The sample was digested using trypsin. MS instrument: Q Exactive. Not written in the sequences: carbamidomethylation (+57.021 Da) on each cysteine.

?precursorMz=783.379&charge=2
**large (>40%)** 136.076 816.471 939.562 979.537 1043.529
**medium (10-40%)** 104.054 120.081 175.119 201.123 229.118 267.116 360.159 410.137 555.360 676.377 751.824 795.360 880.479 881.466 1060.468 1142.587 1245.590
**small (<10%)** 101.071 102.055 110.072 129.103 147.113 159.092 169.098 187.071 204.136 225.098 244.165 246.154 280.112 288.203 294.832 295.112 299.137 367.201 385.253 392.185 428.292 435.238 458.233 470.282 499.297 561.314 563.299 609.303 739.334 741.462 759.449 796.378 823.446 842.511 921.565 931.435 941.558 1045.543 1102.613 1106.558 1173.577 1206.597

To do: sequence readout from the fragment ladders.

The precursor at m/z 783.379, charge 2+, has a neutral mass of 1564.743 Da.

The y series is read from the C-terminus and starts from water plus a proton (19.018):
y1 175.119: +156.101 = R
y2 288.203: +113.084 = L/I
y3 435.238: +147.035 = M(+15.99)
y4 563.299: +128.061 = Q
y5 676.377: +113.078 = L/I
y6 823.446: +147.069 = F
y8 1043.529: +220.083 = perhaps G + Y (order unknown)
y9 1206.597: +163.068 = Y
From the last y ion up to MH+: 359.15 = residues not identified by this step

Stepping through the b ions from the N-terminus, beginning from a proton (1.007):
b2 229.118: +228.111 = perhaps D + L/I, or E + V, or M + P (order unknown)
b3 360.159: +131.041 = M

Putting the steps together: <228.111>MY<220.083>FLQM(ox)LR. This is not a full sequence. L = Leu or Ile.

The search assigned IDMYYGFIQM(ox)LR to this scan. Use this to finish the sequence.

ID accounts for the 228.111 gap (calc. 228.111).
YG accounts for the 220.083 gap (calc. 220.085).
The peptide's calculated mass is 1564.742 Da.

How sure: 99%
Matched peaks: 136.076 Y immonium, 979.537 y8-CH4SO, 816.471 y7-CH4SO, 1043.529 y8, 229.118 b2, 104.054 M immonium, 360.159 b3, 120.081 F immonium, 175.119 y1, 410.137 int. DMY, 201.123 a2, 676.377 y5, 1206.597 y9, 563.299 y4, 499.297 y4-CH4SO, 759.449 y6-CH4SO, 823.446 y6, 101.071 Q immonium, 435.238 y3, 288.203 y2